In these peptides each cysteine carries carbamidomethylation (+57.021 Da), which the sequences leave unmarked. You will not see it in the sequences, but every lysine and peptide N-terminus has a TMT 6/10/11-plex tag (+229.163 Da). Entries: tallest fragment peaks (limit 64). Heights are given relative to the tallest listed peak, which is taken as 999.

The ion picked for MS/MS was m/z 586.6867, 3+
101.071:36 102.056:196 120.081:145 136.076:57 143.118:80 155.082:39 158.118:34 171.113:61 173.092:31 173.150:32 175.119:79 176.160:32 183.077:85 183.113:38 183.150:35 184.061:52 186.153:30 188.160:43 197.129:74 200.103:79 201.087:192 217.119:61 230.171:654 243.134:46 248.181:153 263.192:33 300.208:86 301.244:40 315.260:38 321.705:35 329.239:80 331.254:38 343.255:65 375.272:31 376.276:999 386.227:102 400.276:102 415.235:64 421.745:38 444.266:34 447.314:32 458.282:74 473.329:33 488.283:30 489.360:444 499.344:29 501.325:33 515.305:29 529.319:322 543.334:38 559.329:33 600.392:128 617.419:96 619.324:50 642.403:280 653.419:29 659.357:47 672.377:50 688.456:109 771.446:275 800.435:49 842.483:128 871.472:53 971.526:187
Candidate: VAELEAEVAQLK, high
Molecular formula: C73[13C]8H138N16[15N]2O24
Calculated mass: 1757.0340 Da
Precursor error: +2.4 ppm
Intensity explained: 70%
Backbone bonds with an ion: 11 of 11
What each peak is: 376.276 (y1) | 230.171 (cleaved tag) | 489.360 (y2) | 529.319 (b3) | 642.403 (b4) | 771.446 (b5) | 102.056 (imm(E)) | 201.087 (internal AE) | 971.526 (b7) | 600.392 (y3-NH3) | 842.483 (b6) | 688.456 (y4) | 400.276 (b2) | 617.419 (y3) | 183.077 (internal AE-H2O) | 143.118 (internal VA-CO) | 329.239 (b1) | 200.103 (internal AQ) | 171.113 (internal VA) | 243.134 (internal EL) | 301.244 (a1) | 101.071 (imm(Q)) | 501.325 (a3) | 173.092 (internal AE-CO)

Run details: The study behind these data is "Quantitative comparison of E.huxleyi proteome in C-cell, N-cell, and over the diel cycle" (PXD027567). The origin of the sample is Emiliania huxleyi. The peptides result from digestion with trypsin. The peptide ions were fragmented by HCD; the mass spectrometer was Q Exactive HF.